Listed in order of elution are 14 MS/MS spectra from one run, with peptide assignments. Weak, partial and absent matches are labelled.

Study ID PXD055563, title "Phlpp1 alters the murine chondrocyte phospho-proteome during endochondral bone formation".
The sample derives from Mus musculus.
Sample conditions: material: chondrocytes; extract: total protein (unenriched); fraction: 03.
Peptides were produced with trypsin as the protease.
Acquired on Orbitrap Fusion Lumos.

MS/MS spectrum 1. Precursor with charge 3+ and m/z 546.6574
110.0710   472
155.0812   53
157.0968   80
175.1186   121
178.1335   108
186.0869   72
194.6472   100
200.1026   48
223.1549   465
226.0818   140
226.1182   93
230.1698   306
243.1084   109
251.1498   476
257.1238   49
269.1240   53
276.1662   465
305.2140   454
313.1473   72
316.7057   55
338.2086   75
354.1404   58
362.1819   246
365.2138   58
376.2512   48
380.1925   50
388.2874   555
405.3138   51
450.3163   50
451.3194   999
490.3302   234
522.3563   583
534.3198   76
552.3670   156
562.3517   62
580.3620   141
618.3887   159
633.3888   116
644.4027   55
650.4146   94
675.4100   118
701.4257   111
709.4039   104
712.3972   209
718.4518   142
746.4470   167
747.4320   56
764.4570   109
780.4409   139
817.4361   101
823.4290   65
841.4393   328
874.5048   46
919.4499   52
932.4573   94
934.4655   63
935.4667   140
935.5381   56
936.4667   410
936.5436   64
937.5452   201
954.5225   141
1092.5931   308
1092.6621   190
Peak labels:
451.3194  y1
522.3563  y2
305.2140  intact tag
490.3302  b2
746.4470  b5
618.3887  b3
718.4518  a5
675.4100  b4
633.3888  y3-NH3
243.1084  int. GQG
764.4570  y4
650.4146  y3
338.2086  b4++
365.2138  b5-NH3++
747.4320  y4-NH3
405.3138  a1
257.1238  int. QGA
874.5048  b6
Putative peptide: K(tmtpro)GQGAQNQAK(tmtpro) - fairly high, 95%

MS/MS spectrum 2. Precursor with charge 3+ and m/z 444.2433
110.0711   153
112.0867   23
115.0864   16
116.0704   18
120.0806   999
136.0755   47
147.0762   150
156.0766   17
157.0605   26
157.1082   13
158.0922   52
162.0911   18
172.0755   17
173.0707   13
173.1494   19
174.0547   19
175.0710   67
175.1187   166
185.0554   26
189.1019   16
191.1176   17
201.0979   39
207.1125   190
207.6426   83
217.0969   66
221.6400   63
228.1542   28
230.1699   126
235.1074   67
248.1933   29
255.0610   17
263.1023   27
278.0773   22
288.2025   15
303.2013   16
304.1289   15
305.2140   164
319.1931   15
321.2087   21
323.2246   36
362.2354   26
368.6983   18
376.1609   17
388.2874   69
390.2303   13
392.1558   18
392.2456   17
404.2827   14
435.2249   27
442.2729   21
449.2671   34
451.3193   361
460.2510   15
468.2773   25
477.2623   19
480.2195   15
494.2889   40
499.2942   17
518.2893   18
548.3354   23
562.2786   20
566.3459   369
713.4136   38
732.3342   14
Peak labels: none made
Putative peptide: no peptide assigned

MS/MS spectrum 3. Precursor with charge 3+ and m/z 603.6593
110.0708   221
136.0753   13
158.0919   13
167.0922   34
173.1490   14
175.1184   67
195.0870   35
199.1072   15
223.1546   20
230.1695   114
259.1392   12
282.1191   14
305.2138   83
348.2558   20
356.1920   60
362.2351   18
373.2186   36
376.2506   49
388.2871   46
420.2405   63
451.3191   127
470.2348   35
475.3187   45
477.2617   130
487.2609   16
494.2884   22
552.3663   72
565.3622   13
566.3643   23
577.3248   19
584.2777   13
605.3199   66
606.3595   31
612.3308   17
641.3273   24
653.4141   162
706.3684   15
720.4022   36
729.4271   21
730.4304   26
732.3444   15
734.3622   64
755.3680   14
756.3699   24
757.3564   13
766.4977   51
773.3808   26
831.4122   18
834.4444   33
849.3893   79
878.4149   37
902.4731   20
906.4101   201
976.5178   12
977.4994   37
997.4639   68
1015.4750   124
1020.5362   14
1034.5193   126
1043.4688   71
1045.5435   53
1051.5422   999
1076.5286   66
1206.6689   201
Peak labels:
110.0708  imm(H)
906.4101  b6
653.4141  y3
477.2617  b2
451.3191  y1
1015.4750  a7
305.2138  intact tag
849.3893  b5
552.3663  y2
1043.4688  b7
605.3199  b3
734.3622  b4
420.2405  b1
766.4977  y4
878.4149  a6
577.3248  a3
706.3684  a4
Putative peptide: (tmtpro)-DGQEN(deam)GHITTK(tmtpro) - high, 99%

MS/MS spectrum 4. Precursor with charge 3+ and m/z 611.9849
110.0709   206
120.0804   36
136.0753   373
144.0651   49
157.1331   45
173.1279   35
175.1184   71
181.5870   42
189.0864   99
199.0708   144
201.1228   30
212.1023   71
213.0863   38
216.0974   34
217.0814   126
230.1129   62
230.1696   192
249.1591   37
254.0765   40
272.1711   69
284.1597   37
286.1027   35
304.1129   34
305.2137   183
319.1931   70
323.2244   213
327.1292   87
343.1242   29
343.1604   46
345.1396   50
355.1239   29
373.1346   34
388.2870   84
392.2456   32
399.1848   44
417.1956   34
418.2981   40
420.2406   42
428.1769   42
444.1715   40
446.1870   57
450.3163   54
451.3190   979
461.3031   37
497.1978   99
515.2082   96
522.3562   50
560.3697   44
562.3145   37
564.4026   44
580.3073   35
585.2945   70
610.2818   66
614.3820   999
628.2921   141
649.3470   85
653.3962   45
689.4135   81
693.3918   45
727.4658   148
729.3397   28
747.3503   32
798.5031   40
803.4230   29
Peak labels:
614.3820  y2
451.3190  y1
136.0753  imm(Y)
305.2137  intact tag
727.4658  y3
199.0708  b2-H2O
628.2921  b6-H2O
217.0814  b2
189.0864  a2
515.2082  b5-H2O
327.1292  b3-H2O
212.1023  int. TQ-H2O
230.1129  int. TQ
446.1870  b4
345.1396  b3
428.1769  b4-H2O
798.5031  y4
173.1279  int. SI-CO
286.1027  int. TDS-H2O
304.1129  int. TDS
417.1956  int. SITD
747.3503  b7
201.1228  int. SI
729.3397  b7-H2O
Putative peptide: DTQTSITDSSAIYK(tmtpro) - high, 99%

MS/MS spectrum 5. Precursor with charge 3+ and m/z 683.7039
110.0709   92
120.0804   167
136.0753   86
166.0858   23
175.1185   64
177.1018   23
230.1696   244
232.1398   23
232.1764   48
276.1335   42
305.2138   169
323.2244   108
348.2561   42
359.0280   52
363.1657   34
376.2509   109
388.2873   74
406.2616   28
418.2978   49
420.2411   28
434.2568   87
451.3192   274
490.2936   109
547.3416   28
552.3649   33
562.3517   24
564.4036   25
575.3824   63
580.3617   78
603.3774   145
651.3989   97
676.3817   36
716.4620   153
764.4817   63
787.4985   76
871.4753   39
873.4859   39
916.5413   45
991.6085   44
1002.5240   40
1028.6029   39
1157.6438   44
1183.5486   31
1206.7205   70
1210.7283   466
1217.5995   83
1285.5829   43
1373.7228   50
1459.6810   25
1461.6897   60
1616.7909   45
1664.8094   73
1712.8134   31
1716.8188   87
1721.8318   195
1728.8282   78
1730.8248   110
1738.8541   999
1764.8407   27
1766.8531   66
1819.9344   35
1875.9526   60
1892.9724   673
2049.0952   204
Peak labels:
451.3192  y1
2049.0952  parent
305.2138  intact tag
434.2568  b1
1373.7228  y9
1157.6438  y7
1285.5829  b8
676.3817  b3
552.3649  y2
406.2616  a1
547.3416  b2
Putative peptide: (tmtpro)-EIESEEQNLVTK(tmtpro) and a sodium ion in place of a proton (+21.982 Da), position not fixed by the fragments - low, 40%

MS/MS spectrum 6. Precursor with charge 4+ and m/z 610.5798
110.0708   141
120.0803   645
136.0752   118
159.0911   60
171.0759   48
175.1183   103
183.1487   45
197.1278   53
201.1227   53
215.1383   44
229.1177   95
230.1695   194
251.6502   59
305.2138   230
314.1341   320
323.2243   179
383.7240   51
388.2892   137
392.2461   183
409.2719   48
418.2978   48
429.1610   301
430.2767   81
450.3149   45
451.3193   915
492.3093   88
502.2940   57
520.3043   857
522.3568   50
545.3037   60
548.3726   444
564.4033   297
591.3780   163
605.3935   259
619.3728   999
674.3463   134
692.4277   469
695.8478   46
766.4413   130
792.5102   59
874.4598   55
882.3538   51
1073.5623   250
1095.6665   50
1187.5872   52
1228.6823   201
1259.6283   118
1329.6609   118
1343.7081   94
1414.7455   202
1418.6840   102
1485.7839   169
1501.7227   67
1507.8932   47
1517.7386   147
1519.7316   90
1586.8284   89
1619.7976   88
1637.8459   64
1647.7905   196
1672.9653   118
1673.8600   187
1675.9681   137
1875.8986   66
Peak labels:
619.3728  b3
451.3193  y1
520.3043  b2
120.0803  imm(F)
564.4033  y2
305.2138  intact tag
1414.7455  y10
1647.7905  b13
1673.8600  y13
392.2461  b1
1485.7839  y11
591.3780  a3
766.4413  b4
1418.6840  b11
229.1177  int. VE
1343.7081  y9
1519.7316  b12
1586.8284  y12
1619.7976  a13
492.3093  a2
1501.7227  b12-H2O
1875.8986  b15
792.5102  y4
502.2940  b2-H2O
201.1227  int. VE-CO
Putative peptide: (tmtpro)-SQVFSTAADGQTQVEIK(tmtpro) + a sodium ion in place of a proton (+21.982 Da) (site open) - fairly high, 90%

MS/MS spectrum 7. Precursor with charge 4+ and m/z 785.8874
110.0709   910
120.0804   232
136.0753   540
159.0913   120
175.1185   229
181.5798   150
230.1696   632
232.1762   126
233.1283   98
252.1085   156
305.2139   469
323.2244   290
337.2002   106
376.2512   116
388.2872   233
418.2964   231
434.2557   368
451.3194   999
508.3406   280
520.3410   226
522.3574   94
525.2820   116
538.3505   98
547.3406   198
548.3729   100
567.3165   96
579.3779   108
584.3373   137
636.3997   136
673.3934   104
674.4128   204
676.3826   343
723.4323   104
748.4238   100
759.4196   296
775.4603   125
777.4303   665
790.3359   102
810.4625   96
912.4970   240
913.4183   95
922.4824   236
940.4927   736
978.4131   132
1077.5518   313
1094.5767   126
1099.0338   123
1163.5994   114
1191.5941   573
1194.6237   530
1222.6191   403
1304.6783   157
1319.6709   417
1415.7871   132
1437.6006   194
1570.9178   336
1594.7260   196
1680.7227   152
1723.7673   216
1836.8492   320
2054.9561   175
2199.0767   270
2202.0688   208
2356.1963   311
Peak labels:
451.3194  y1
110.0709  imm(H)
940.4927  b5
777.4303  b4
1191.5941  b7
136.0753  imm(Y)
305.2139  intact tag
434.2557  b1
676.3826  b3
1836.8492  y15
1077.5518  b6
759.4196  b4-H2O
508.3406  y2
912.4970  a5
922.4824  b5-H2O
120.0804  imm(F)
1723.7673  y14
547.3406  b2
1594.7260  y13
2054.9561  b15
1304.6783  b8
252.1085  int. HN
636.3997  y4
1163.5994  a7
579.3779  y3
723.4323  y5
810.4625  y6
Putative peptide: (tmtpro)-EIETYHNLLEGGQEDFESSGAGK(tmtpro) with a sodium ion in place of a proton (+21.982 Da) (unlocalised) - fairly high, 90%

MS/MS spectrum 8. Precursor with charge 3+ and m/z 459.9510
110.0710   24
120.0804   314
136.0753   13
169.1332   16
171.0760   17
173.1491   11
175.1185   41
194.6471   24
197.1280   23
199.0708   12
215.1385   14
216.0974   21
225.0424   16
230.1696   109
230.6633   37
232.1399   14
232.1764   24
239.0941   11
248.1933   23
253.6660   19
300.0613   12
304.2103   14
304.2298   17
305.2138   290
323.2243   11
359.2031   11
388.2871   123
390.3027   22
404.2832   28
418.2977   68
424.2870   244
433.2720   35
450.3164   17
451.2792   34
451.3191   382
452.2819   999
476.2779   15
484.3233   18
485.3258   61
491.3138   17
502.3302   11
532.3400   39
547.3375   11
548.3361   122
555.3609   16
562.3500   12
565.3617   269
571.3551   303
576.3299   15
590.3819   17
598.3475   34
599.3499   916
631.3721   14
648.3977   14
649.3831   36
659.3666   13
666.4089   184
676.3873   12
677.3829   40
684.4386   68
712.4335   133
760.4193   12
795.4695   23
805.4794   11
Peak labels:
599.3499  b5
451.3191  y1
571.3551  a5
305.2138  intact tag
666.4089  y3
712.4335  b6
684.4386  a6
649.3831  y3-NH3
197.1280  b2-H2O
484.3233  b4
648.3977  y3-H2O
215.1385  b2
Putative peptide: LTLRDLQSK(tmtpro) - fairly high, 95%

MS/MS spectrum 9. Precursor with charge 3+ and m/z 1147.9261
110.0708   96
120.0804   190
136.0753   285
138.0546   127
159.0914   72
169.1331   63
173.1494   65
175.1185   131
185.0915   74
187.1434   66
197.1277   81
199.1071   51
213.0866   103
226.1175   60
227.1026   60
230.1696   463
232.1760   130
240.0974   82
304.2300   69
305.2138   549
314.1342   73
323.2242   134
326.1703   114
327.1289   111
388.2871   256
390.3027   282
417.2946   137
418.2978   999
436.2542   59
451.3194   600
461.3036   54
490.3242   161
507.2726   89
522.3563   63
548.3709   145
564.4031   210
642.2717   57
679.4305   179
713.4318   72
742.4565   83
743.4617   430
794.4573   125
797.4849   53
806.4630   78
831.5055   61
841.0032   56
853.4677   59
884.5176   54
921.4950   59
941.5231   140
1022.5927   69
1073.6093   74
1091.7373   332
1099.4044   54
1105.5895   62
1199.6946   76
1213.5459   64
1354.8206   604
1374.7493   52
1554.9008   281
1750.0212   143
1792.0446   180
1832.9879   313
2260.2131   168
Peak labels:
418.2978  b1
1354.8206  b6
451.3194  y1
305.2138  intact tag
1832.9879  b10
136.0753  imm(Y)
390.3027  a1
1554.9008  b8
564.4031  y2
120.0804  imm(F)
679.4305  y3
490.3242  b3++
941.5231  y5
417.2946  b2-NH3++
794.4573  y4
713.4318  b7++
Putative peptide: (tmtpro)-LK(tmtpro)ELFDAEYDEGESTYFDDLK(tmtpro) selected as M+2 - high, 99%

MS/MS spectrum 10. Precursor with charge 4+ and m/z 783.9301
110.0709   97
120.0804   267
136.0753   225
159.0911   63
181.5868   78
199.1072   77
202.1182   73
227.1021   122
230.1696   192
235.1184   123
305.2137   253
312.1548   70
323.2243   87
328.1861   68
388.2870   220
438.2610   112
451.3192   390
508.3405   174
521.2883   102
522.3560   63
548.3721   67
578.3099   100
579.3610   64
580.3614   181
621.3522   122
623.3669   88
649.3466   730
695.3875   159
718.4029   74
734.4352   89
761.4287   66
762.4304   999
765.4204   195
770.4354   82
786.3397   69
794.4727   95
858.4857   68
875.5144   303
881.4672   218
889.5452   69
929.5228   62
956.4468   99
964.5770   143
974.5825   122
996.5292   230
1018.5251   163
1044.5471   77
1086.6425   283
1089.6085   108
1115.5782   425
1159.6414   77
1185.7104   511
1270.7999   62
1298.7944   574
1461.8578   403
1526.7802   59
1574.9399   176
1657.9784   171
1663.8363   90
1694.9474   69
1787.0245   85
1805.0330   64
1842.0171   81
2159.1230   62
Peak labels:
762.4304  b5
649.3466  b4
1115.5782  y6
451.3192  y1
875.5144  b6
120.0804  imm(F)
305.2137  intact tag
881.4672  y4
580.3614  y2
1018.5251  y5
695.3875  y3
235.1184  int. PH
974.5825  b7
621.3522  a4
1089.6085  b8
521.2883  b2
578.3099  b3
110.0709  imm(H)
734.4352  a5
1842.0171  y9
1694.9474  y8
328.1861  int. LVN(deam)
858.4857  int. MFFK(tmtpro)
159.0911  imm(W)
2159.1230  y12
Putative peptide: (tmtpro)-TDGALLVN(deam)AMFFK(tmtpro)PHWDEK(tmtpro) - high, 98%

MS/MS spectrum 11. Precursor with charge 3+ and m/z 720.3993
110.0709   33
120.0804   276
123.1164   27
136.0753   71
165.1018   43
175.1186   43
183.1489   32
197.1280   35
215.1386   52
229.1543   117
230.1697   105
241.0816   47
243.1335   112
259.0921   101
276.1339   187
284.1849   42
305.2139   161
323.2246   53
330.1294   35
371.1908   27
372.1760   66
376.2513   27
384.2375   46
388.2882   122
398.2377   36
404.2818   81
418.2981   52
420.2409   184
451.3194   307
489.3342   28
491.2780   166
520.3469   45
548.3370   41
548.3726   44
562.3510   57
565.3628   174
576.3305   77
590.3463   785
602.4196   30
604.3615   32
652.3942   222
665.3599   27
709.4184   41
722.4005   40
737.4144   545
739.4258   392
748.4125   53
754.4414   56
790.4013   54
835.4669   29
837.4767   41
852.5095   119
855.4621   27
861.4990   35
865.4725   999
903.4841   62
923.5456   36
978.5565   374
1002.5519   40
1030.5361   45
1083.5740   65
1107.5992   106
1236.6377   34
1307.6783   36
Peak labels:
865.4725  b5
590.3463  b3
737.4144  b4
739.4258  y4
978.5565  b6
451.3194  y1
120.0804  imm(F)
652.3942  y3
276.1339  int. FQ
420.2409  b1
565.3628  y2
491.2780  b2
305.2139  intact tag
852.5095  y5
243.1335  int. LE
1107.5992  b7
259.0921  int. EE
372.1760  int. LEE
562.3510  a3
215.1386  int. LE-CO
241.0816  int. EE-H2O
709.4184  a4
548.3370  y2-NH3
837.4767  a5
722.4005  y4-NH3
923.5456  y6
1307.6783  b9
330.1294  int. EEA
1236.6377  b8
371.1908  int. QLE
Putative peptide: (tmtpro)-N(deam)AVFQLEEALSSNK(tmtpro) - high, 99%

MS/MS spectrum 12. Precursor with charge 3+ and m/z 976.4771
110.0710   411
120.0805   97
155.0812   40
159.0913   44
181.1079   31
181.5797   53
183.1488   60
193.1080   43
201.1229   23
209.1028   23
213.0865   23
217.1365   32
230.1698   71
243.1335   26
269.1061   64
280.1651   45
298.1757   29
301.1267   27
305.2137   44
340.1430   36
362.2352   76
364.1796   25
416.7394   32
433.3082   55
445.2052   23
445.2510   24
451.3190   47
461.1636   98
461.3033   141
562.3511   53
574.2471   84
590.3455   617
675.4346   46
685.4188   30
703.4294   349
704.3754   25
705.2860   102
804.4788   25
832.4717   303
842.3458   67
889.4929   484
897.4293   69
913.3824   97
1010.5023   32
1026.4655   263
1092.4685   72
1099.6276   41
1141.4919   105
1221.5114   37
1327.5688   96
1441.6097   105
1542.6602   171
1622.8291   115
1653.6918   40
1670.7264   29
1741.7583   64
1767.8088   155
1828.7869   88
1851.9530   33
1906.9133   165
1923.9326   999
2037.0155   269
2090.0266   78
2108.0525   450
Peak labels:
590.3455  b3
889.4929  b6
110.0710  imm(H)
703.4294  b4
832.4717  b5
1026.4655  y9
1542.6602  y13
461.3033  b2
1441.6097  y12
1141.4919  y10
705.2860  y6
461.1636  y4
120.0805  imm(F)
913.3824  y8
1327.5688  y11
1828.7869  y16
574.2471  y5
362.2352  b1
842.3458  y7
1741.7583  y15
269.1061  int. HM
433.3082  a2
562.3511  a3
675.4346  a4
280.1651  int. PLS-H2O
159.0913  imm(W)
305.2137  intact tag
1099.6276  b8
1653.6918  y14-NH3
155.0812  int. GP
340.1430  int. AHM
181.1079  int. AH-CO
685.4188  b4-H2O
298.1757  int. PLS
1670.7264  y14
301.1267  int. NW
243.1335  int. EI
804.4788  a5
209.1028  int. AH
201.1229  int. LS
Putative peptide: (tmtpro)-GVEIEGPLSAQTNWDIAHMISGFE + a sodium ion in place of a proton (+21.982 Da) (site open) - fairly high, 90%

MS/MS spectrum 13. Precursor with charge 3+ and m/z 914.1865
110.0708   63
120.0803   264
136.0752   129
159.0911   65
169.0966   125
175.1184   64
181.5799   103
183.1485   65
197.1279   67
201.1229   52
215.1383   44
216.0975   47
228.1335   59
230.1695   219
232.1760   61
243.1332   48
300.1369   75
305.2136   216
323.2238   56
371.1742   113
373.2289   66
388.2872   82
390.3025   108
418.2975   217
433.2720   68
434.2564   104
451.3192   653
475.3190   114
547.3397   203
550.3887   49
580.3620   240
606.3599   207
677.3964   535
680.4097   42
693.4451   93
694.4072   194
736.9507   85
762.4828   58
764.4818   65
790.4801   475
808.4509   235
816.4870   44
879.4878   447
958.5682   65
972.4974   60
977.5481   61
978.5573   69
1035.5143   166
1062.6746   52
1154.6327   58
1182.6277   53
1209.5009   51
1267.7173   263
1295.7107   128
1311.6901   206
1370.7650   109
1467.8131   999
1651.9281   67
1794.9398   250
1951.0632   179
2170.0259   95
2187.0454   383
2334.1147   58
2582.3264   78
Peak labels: none made
Putative peptide: none found

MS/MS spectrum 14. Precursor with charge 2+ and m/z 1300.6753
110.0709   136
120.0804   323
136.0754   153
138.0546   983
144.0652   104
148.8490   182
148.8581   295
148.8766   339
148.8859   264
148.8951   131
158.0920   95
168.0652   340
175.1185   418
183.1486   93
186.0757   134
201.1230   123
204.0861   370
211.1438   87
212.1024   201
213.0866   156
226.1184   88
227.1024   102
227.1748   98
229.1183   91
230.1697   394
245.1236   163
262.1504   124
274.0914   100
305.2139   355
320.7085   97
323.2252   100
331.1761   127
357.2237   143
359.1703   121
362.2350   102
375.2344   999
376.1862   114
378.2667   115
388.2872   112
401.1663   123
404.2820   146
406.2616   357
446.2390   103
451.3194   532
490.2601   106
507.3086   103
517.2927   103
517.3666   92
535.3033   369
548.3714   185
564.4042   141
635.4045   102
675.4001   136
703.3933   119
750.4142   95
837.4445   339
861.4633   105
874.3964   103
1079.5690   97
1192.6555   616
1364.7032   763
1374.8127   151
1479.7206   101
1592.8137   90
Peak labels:
375.2344  y3
1364.7032  y12
1192.6555  y10
175.1185  y1
535.3033  b2
406.2616  b1
305.2139  intact tag
837.4445  y7
120.0804  imm(F)
245.1236  y2-NH3
357.2237  y3-H2O
675.4001  a4
262.1504  y2
401.1663  int. IDGD
201.1230  int. IS
703.3933  b4
378.2667  a1
376.1862  int. FID
490.2601  y4
861.4633  b6
507.3086  a2
517.2927  b2-H2O
227.1024  int. EP
1479.7206  y13
227.1748  int. LI
1079.5690  y9
750.4142  y6
158.0920  y1-NH3
229.1183  int. ID
1592.8137  y14
Putative peptide: (tmtpro)-TEPATGFIDGDLIESFLDISR - high, 99%